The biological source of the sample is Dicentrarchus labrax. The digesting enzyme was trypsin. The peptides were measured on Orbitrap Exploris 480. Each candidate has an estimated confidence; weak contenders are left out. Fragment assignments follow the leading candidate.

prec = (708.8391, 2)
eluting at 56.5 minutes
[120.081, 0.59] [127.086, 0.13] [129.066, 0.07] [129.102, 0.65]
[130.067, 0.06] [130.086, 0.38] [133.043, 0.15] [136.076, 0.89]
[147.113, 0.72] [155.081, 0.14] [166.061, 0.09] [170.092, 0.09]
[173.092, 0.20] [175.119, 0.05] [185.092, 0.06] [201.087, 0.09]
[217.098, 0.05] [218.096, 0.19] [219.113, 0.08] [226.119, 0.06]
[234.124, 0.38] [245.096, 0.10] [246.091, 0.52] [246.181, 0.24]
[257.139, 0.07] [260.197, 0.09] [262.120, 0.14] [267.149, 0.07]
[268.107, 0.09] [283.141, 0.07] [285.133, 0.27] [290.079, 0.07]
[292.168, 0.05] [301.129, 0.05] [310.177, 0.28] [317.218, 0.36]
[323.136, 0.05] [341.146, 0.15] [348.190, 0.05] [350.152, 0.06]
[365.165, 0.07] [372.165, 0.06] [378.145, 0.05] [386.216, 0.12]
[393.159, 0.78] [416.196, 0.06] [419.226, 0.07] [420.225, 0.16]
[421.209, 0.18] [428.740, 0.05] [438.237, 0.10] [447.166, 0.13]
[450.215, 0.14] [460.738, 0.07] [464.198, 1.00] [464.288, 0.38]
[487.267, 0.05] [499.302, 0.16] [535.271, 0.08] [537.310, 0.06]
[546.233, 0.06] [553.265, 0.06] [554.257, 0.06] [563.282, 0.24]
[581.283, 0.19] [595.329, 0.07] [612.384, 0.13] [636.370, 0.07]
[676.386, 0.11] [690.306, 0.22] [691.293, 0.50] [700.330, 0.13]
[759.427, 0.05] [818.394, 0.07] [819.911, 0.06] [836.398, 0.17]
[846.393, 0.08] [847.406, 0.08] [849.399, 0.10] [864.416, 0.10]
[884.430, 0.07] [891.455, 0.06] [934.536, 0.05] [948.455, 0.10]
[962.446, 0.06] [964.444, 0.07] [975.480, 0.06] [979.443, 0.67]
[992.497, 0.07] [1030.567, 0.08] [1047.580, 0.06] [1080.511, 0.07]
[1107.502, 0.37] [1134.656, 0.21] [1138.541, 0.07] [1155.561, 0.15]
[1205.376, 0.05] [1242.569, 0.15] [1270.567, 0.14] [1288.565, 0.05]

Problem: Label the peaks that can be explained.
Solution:
* 120.081 = imm. F
* 129.102 = y1-H2O
* 130.086 = y1-NH3
* 136.076 = imm. Y
* 147.113 = y1
* 234.124 = a2
* 245.096 = b2-NH3
* 262.120 = b2
* 292.168 = y2-H2O
* 310.177 = y2
* 420.225 = y3-H2O
* 421.209 = y3-NH3
* 438.237 = y3
* 553.265 = y4
* 554.257 = b8++
* 581.283 = b4
* 700.330 = parent-NH3++
* 836.398 = y6
* 864.416 = b6
* 979.443 = b7
* 992.497 = y7
* 1107.502 = b8
* 1138.541 = y8-NH3
* 1155.561 = y8
* 1242.569 = a9
* 1270.567 = b9

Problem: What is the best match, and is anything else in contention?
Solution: {"NFYRPWDQYK": "very strong, 99%"}